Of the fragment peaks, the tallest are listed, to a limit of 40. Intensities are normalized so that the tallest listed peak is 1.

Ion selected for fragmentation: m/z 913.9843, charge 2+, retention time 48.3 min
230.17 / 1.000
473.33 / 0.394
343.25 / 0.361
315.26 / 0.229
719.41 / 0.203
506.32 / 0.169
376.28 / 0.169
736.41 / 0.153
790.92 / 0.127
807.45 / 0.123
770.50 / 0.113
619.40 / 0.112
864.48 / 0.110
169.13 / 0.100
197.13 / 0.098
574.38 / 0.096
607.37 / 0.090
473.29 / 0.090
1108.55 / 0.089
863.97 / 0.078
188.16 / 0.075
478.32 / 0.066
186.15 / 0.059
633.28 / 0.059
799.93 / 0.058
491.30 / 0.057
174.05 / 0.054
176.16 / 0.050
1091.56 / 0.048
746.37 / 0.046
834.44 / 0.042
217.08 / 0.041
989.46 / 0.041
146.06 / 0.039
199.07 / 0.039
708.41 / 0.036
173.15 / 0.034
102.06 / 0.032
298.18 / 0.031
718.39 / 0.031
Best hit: (+229.16)-LYTEAWDK(+100.02)DK(+229.16) [high, 90%]
PTMs: a TMT 6/10/11-plex tag on the N-terminus, succinylation on K8 and a TMT 6/10/11-plex tag on K10 | Chemical formula: C78[13C]8H129N15[15N]2O26 | Theoretical neutral mass: 1825.9504 Da | Error: +2.0 ppm | Explained intensity: 61% | Source protein: Nebulin (Neb, A0A571BF58) | Protein's organism: Mus musculus | Stretches of unproven order: none
Peak assignments: 230.17 intact tag, 343.25 b1, 315.26 a1, 719.41 y3, 506.32 b2, 376.28 y1, 736.41 b4, 807.45 b5, 607.37 b3, 473.29 y2-H2O, 1108.55 b7, 478.32 a2, 491.30 y2, 1091.56 y6, 834.44 y4, 708.41 a4, 102.06 Imm-E

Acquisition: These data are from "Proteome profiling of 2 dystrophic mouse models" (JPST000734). Sample origin: Mus musculus. Proteolytic enzyme: trypsin. The spectra come from Q Exactive, and fragmentation was by HCD.